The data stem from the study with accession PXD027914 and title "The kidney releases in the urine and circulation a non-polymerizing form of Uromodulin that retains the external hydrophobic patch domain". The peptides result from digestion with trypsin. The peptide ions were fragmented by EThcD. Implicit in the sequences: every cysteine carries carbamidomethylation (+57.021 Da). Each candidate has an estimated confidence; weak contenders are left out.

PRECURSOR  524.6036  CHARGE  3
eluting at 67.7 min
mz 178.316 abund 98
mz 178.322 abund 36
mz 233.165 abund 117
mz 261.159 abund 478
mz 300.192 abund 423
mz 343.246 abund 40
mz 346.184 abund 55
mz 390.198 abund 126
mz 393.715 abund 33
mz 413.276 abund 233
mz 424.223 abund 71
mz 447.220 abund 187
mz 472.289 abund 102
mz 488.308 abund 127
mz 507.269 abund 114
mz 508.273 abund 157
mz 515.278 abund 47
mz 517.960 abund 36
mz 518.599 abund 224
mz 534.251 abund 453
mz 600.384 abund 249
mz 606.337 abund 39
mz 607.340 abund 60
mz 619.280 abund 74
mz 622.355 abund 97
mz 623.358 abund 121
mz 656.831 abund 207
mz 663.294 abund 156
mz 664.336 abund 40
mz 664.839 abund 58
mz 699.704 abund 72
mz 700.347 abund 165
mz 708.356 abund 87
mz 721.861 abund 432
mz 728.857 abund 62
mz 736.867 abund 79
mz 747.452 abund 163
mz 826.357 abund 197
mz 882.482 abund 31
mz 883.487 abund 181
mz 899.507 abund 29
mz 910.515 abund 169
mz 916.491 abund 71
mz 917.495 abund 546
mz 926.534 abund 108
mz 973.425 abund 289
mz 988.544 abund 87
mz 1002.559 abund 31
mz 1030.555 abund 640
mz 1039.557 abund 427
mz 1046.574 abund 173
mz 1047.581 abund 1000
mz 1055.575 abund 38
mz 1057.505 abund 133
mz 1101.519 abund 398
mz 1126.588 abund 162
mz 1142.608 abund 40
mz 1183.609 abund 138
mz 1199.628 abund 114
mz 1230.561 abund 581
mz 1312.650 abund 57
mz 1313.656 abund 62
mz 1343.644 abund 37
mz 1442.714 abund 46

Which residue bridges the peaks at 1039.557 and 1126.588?
Taking the difference yields 87.031, in agreement with serine (S), residue mass 87.032.

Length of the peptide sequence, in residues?
The peptide has 14 residues.

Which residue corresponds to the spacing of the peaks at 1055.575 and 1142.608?
Spacing 87.033 -> serine (S), residue mass 87.032.

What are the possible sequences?
1. VGSEGSEYFKELVK, 0.99

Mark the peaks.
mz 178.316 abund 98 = none
mz 178.322 abund 36 = none
mz 233.165 abund 117 = none
mz 261.159 abund 478 = none
mz 300.192 abund 423 = y5-NH3++
mz 343.246 abund 40 = z3
mz 346.184 abund 55 = none
mz 390.198 abund 126 = c4
mz 393.715 abund 33 = none
mz 413.276 abund 233 = none
mz 424.223 abund 71 = none
mz 447.220 abund 187 = c5
mz 472.289 abund 102 = z4
mz 488.308 abund 127 = y4
mz 507.269 abund 114 = none
mz 508.273 abund 157 = none
mz 515.278 abund 47 = none
mz 517.960 abund 36 = none
mz 518.599 abund 224 = prec-H2O+++
mz 534.251 abund 453 = c6
mz 600.384 abund 249 = z5
mz 606.337 abund 39 = none
mz 607.340 abund 60 = none
mz 619.280 abund 74 = none
mz 622.355 abund 97 = none
mz 623.358 abund 121 = none
mz 656.831 abund 207 = z11++
mz 663.294 abund 156 = c7
mz 664.336 abund 40 = none
mz 664.839 abund 58 = y11++
mz 699.704 abund 72 = none
mz 700.347 abund 165 = z12++
mz 708.356 abund 87 = y12++
mz 721.861 abund 432 = c13++
mz 728.857 abund 62 = z13++
mz 736.867 abund 79 = y13++
mz 747.452 abund 163 = z6
mz 826.357 abund 197 = c8
mz 882.482 abund 31 = none
mz 883.487 abund 181 = none
mz 899.507 abund 29 = none
mz 910.515 abund 169 = z7
mz 916.491 abund 71 = none
mz 917.495 abund 546 = none
mz 926.534 abund 108 = y7
mz 973.425 abund 289 = c9
mz 988.544 abund 87 = none
mz 1002.559 abund 31 = none
mz 1030.555 abund 640 = none
mz 1039.557 abund 427 = z8
mz 1046.574 abund 173 = none
mz 1047.581 abund 1000 = none
mz 1055.575 abund 38 = y8
mz 1057.505 abund 133 = none
mz 1101.519 abund 398 = c10
mz 1126.588 abund 162 = z9
mz 1142.608 abund 40 = y9
mz 1183.609 abund 138 = z10
mz 1199.628 abund 114 = y10
mz 1230.561 abund 581 = c11
mz 1312.650 abund 57 = z11
mz 1313.656 abund 62 = z11+H
mz 1343.644 abund 37 = c12
mz 1442.714 abund 46 = c13

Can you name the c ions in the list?
c4, c5, c6, c7, c8, c9, c10, c11, c12 and c13.